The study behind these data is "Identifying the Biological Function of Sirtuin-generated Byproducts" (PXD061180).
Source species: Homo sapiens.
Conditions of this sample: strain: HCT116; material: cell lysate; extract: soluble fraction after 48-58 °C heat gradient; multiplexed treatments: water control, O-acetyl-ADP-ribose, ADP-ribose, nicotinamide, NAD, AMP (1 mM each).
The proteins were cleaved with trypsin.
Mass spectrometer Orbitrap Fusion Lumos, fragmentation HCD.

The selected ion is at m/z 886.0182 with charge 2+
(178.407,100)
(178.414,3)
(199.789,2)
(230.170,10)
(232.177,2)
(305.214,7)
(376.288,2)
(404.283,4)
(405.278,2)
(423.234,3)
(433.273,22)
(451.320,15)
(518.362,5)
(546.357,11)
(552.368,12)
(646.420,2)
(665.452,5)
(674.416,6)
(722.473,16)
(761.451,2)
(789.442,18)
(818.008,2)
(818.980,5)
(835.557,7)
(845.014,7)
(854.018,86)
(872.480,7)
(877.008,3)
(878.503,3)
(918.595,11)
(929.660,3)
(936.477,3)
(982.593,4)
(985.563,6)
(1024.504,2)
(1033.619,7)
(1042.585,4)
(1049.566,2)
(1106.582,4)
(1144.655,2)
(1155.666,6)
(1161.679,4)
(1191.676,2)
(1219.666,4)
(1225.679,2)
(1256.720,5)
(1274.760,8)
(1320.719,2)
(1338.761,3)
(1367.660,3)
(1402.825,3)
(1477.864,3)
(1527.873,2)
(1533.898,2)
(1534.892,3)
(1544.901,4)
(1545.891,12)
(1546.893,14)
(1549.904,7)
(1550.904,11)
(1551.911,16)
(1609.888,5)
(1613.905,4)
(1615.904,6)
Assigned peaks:
451.320 y1 +K[+304.2071]
552.368 y2 +T
665.452 y3 +L
722.473 y4 +G
835.557 y5 +L
982.593 y6 +M[+15.9949]
1225.679 y8 +QD
1338.761 y9 +I
433.273 b1 +[+304.2071]-Q
546.357 b2 +I
674.416 b3 +Q
789.442 b4 +D
936.477 b5 +M[+15.9949]
1049.566 b6 +L
1106.582 b7 +G
1219.666 b8 +L
1320.719 b9 +T
918.595 y6-CH4SO
1033.619 y7-CH4SO
1161.679 y8-CH4SO
1274.760 y9-CH4SO
872.480 b5-CH4SO
985.563 b6-CH4SO
1042.585 b7-CH4SO
1155.666 b8-CH4SO
1256.720 b9-CH4SO
405.278 a1
518.362 a2
646.420 a3
761.451 a4
1191.676 a8
854.018 parent-CH4SO^2
877.008 parent-H2O^2
305.214 whole tag
Interpretation: [+304.2071]-QIQDM[+15.9949]LGLTK[+304.2071]
Assignment confidence: firm
PTMs: a TMTpro tag on the N-terminus, oxidation on M5 and a TMTpro tag on K10
Chemical formula: C65[13C]14H137N15[15N]4O23S
Calculated mass: 1770.0207 Da
Protein: Protein transport protein Sec23B (SEC23B, Q15437)
Observed mass: 1770.022 Da